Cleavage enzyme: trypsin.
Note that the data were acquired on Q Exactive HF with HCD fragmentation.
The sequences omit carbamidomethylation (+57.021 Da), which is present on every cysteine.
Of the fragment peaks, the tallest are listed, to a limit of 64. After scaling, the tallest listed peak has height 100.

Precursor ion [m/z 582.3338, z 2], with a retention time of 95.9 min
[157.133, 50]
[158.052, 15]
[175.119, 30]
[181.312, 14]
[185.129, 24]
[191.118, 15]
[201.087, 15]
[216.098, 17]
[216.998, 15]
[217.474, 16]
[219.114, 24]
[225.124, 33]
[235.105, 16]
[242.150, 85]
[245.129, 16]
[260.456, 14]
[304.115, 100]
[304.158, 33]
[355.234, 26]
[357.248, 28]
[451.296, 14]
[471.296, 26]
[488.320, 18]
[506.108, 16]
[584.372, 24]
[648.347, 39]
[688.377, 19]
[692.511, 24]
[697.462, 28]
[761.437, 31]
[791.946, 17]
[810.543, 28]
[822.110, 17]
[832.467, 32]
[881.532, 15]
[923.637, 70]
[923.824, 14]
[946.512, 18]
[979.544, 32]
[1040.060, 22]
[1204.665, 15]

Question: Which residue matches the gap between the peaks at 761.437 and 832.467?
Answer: Here the gap is 71.030, a match for alanine (A) with its residue mass of 71.037.

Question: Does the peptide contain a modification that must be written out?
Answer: Modifications to report: none.

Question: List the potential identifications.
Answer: ALFALCSLLR
Confidence in the match: 0.99

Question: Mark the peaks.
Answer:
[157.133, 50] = a2
[158.052, 15] = unknown
[175.119, 30] = y1
[181.312, 14] = unknown
[185.129, 24] = b2
[191.118, 15] = unknown
[201.087, 15] = unknown
[216.098, 17] = unknown
[216.998, 15] = unknown
[217.474, 16] = unknown
[219.114, 24] = unknown
[225.124, 33] = unknown
[235.105, 16] = unknown
[242.150, 85] = unknown
[245.129, 16] = unknown
[260.456, 14] = unknown
[304.115, 100] = unknown
[304.158, 33] = unknown
[355.234, 26] = unknown
[357.248, 28] = unknown
[451.296, 14] = unknown
[471.296, 26] = y4-NH3
[488.320, 18] = y4
[506.108, 16] = unknown
[584.372, 24] = unknown
[648.347, 39] = y5
[688.377, 19] = unknown
[692.511, 24] = unknown
[697.462, 28] = unknown
[761.437, 31] = y6
[791.946, 17] = unknown
[810.543, 28] = unknown
[822.110, 17] = unknown
[832.467, 32] = y7
[881.532, 15] = unknown
[923.637, 70] = unknown
[923.824, 14] = unknown
[946.512, 18] = unknown
[979.544, 32] = y8
[1040.060, 22] = unknown
[1204.665, 15] = unknown

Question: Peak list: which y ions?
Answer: y1, y4, y5, y6, y7 and y8.

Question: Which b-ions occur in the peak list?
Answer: b2.